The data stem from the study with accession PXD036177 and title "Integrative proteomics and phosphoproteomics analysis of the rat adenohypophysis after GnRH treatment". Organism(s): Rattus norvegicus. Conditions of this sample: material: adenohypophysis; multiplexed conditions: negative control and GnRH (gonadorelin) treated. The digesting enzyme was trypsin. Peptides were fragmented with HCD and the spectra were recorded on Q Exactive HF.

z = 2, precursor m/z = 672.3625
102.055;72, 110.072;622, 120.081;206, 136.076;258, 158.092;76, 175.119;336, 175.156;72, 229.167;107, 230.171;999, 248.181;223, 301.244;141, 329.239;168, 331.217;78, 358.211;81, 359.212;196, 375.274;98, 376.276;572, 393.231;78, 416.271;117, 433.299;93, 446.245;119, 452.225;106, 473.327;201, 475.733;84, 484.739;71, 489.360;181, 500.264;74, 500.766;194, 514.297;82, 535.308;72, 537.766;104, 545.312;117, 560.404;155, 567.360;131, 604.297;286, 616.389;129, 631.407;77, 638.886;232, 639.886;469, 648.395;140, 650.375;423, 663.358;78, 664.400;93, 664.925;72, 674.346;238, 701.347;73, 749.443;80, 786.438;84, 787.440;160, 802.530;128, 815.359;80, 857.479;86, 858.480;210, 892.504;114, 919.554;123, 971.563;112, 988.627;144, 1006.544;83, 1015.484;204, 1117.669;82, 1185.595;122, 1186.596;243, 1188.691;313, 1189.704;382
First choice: [+229.1629]-VSISFENYR
Conf.: confident
Modifications: a TMT 6/10/11-plex tag on the N-terminus | Explained intensity: 28% | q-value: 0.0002 | Measured neutral mass: 1342.710 Da | Order not fixed by the main ion series: F5-E6
Identified fragments:
- 102.055: imm. E
- 120.081: imm. F
- 136.076: imm. Y
- 158.092: y1-NH3+
- 175.119: y1+
- 230.171: tag ion
- 301.244: a1+
- 329.239: b1+
- 416.271: b2+
- 452.225: y3+
- 616.389: b4+
- 663.358: parent-H2O++
- 815.359: y6+
- 892.504: b6+
- 1006.544: b7+
- 1015.484: y8+